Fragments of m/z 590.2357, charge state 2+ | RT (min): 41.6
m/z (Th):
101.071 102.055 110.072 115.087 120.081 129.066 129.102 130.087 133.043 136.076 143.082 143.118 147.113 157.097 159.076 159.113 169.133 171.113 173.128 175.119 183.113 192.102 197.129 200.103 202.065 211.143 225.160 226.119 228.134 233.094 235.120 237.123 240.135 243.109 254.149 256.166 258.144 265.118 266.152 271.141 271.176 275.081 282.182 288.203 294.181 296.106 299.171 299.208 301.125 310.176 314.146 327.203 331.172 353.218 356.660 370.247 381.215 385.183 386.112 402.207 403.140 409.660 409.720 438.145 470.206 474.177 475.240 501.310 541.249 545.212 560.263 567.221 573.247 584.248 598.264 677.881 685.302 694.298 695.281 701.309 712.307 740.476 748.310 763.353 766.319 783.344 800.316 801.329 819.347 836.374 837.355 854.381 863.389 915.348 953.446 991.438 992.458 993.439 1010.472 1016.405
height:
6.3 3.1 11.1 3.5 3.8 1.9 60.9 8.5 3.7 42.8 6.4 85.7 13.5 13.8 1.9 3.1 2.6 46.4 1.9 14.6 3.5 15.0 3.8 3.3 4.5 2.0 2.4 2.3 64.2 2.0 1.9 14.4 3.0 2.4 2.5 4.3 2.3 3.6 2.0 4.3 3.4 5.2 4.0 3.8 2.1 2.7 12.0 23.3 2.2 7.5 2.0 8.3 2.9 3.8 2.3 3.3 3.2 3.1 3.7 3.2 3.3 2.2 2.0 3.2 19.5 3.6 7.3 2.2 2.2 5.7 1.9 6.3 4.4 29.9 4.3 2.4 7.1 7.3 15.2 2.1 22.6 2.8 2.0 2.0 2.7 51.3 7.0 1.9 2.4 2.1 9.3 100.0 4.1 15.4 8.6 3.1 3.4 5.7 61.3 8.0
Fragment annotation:
y1-H2O	129.102
imm. Y	136.076
y8	915.348
a2	237.123
y1	147.113
y1-NH3	130.087
y9	1016.405
y6	685.302
y7	800.316
y5	598.264
imm. F	120.081
imm. C(cam)	133.043
b2	265.118
y3	381.215
y4	541.249
y2	294.181
Peptide: YTDDSGC[+57.0215]SFK, probability 90%
Elemental formula: C49H70N12O20S | Monoisotopic mass: 1178.4550 Da | Error: +1.6 ppm | Explained intensity: 19% | Bond coverage: 9 of 9 | Precursor neutral mass: 1178.457 Da | Stretches of unproven order: none

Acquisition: The sample was sourced from Dreissena rostriformis bugensis. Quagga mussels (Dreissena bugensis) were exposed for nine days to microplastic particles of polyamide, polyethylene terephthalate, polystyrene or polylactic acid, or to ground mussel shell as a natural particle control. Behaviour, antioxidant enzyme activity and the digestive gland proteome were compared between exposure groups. Experimental condition: material: digestive gland. Peptides were generated by digestion with trypsin. The instrument used was Q Exactive HF-X.